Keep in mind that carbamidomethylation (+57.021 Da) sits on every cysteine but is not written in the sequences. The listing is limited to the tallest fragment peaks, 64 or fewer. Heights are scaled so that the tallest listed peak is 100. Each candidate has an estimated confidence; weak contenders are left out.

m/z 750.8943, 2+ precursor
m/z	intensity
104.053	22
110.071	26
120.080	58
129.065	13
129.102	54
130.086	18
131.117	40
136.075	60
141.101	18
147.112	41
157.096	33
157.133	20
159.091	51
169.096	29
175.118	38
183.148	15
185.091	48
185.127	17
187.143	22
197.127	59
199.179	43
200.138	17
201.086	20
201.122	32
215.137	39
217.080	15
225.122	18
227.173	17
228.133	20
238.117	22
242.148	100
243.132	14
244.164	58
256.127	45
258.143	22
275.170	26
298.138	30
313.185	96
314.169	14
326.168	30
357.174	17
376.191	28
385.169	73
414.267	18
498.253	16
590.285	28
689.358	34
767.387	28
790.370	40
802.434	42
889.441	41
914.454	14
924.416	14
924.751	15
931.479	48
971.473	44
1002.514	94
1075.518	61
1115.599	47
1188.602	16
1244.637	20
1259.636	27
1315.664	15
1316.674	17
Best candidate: LQALWVTCDGLPK - almost certain, 99%
Chemical formula: C68H109N17O19S; Precursor mass error: -4.4 ppm; Backbone bonds with an ion: 8 of 12; Protein: Rho GTPase-activating protein 17 (arhgap17b, A0A671YHQ2); Taxon: Sparus aurata; Observed mass: 1499.774 Da; Order not shown by the fragments: L1-Q2, T7-D9, G10-L11
Peak annotations: 242.148 b2+, 313.185 b3+, 1075.518 y9+, 244.164 y2+, 129.102 y1-H2O+, 159.091 immonium W, 147.112 y1+, 889.441 y8+, 790.370 y7+, 1259.636 y11+, 414.267 y4+, 130.086 y1-NH3+, 225.122 b2-NH3+, 1188.602 y10+

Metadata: Taxon: Sparus aurata. The protease used was trypsin. Source instrument: Q Exactive.